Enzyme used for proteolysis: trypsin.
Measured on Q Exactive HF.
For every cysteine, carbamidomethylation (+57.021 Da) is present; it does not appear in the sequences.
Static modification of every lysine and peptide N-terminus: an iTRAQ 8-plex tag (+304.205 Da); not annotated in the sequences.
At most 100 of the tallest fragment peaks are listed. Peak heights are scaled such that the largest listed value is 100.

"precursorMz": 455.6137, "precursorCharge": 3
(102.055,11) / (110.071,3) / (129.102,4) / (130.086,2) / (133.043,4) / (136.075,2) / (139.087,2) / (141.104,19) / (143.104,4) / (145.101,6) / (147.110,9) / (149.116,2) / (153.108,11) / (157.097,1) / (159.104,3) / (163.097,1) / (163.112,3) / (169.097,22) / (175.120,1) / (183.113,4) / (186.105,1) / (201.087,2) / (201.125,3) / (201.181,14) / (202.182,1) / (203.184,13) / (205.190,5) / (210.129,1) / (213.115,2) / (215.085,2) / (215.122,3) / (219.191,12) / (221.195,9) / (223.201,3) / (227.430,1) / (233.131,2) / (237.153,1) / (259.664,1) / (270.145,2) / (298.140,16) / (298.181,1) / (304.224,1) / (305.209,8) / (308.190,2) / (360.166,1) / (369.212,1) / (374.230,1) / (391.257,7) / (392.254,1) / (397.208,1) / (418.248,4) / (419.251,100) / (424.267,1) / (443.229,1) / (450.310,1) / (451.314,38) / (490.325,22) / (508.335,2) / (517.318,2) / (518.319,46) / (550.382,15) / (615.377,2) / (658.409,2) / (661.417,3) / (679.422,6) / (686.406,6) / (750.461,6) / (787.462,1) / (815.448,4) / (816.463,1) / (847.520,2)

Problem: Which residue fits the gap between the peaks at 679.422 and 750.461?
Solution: Subtraction gives 71.039, which matches the residue mass of alanine (A) (71.037).

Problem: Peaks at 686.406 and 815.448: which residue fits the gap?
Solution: For a gap of 129.042, the match is glutamate (E), with residue mass 129.043.

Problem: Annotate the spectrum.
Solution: y1+ +K at 451.31, y2+ +V at 550.38, y3+ +E at 679.42, y4+ +A at 750.46, y5+ +P at 847.52, b1+ +N at 419.25, b2+ +V at 518.32, b3+ +P at 615.38, b4+ +A at 686.41, b5+ +E at 815.45, y3-H2O+ at 661.42, a1+ at 391.26, a2+ at 490.33, a4+ at 658.41, internal PA at 169.10, internal AE at 201.09, internal PAE at 298.14, internal VPAE at 397.21, imm E at 102.06, whole tag at 305.21

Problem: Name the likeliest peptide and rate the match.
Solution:
  NVPAEVK (0.99)

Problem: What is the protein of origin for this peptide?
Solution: Apoptosis-associated speck-like protein containing a CARD (PYCARD, A0A0A7MD22), residues 96 to 102.

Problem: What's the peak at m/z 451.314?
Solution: The ion at m/z 451.314 is y1+, corresponding to the last residue (K), charge 1+.

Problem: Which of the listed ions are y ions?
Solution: y1, y2, y3, y4 and y5.

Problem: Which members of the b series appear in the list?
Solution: b1, b2, b3, b4 and b5.